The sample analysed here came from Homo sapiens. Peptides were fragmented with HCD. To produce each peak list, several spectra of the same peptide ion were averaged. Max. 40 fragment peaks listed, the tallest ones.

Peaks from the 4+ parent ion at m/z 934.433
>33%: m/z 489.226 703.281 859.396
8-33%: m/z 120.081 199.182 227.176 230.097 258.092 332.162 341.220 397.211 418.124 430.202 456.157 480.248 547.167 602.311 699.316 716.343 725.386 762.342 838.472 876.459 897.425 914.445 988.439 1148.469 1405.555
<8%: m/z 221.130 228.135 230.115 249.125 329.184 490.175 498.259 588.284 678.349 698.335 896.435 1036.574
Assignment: LLNSC[+57.0215]QPTPGLETLNLTTFTQPC[+57.0215]C[+57.0215]EPC[+57.0215]LPRGC[+57.0215]
P(correct): 90%
Matched intensity: 89% | Bonds covered: 12 of 31 | Residues whose order the peaks leave open: S4-C5, P7-T8, P9-Q21, P22-C23, P29-C32
Marked peaks:
| m/z | ion |
|---|---|
| 859.40 | y7 |
| 489.23 | y4 |
| 703.28 | y11^2+ |
| 1405.56 | y11 |
| 716.34 | b6 |
| 430.20 | y7^2+ |
| 547.17 | PC[+57.0215]C[+57.0215]E internal |
| 914.45 | b8 |
| 258.09 | PC[+57.0215] internal |
| 602.31 | y5 |
| 1148.47 | y9 |
| 397.21 | PGLE internal |
| 988.44 | y8 |
| 230.10 | PC[+57.0215]-CO internal |
| 897.43 | b8-NH3 |
| 199.18 | a2 |
| 699.32 | b6-NH3 |
| 120.08 | imm. F |
| 762.34 | y6 |
| 341.22 | b3 |
| 227.18 | b2 |
| 418.12 | PC[+57.0215]C[+57.0215] internal |
| 896.44 | b8-H2O |
| 228.14 | LN internal |
| 698.34 | b6-H2O |
| 249.13 | TF internal |
| 490.18 | NSC[+57.0215]Q internal |
| 588.28 | b5 |
| 230.12 | TQ internal |
| 221.13 | TF-CO internal |
| 498.26 | PGLET internal |
| 329.18 | TLN internal |